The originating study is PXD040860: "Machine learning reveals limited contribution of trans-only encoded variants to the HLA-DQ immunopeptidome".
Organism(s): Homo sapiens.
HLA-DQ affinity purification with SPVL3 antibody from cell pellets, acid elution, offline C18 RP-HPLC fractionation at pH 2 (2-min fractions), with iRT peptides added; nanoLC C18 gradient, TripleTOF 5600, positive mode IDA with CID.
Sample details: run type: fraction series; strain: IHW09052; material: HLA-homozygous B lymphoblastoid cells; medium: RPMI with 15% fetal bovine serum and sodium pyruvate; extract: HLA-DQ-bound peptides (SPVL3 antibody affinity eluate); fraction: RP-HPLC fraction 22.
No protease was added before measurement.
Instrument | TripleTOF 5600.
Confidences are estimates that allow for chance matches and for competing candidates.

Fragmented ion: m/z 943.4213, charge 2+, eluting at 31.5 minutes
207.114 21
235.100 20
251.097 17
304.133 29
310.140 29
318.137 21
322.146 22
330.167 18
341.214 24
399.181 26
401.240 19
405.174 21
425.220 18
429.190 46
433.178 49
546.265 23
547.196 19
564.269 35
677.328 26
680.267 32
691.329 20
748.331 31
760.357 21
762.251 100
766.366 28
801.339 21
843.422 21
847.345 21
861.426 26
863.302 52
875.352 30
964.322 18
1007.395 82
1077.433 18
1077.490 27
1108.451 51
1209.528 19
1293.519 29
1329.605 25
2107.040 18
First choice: SFSEIITTPTETCDDIN (fairly confident)
Calculated mass: 1884.8299 Da | Intensity explained: 33% | Bond coverage: 5 of 16 | From protein: Adhesion G protein-coupled receptor E5 (ADGRE5, P48960) | Position in protein: 50-66 | Observed mass: 1884.828 Da
Assigned peaks:
m/z 680.267: y6
m/z 1007.395: y9
m/z 1108.451: y10
m/z 322.146: b3
m/z 564.269: b5
m/z 304.133: b3-H2O
m/z 433.178: b4-H2O
m/z 546.265: b5-H2O
m/z 861.426: b8-H2O
m/z 207.114: a2
m/z 330.167: int. SEI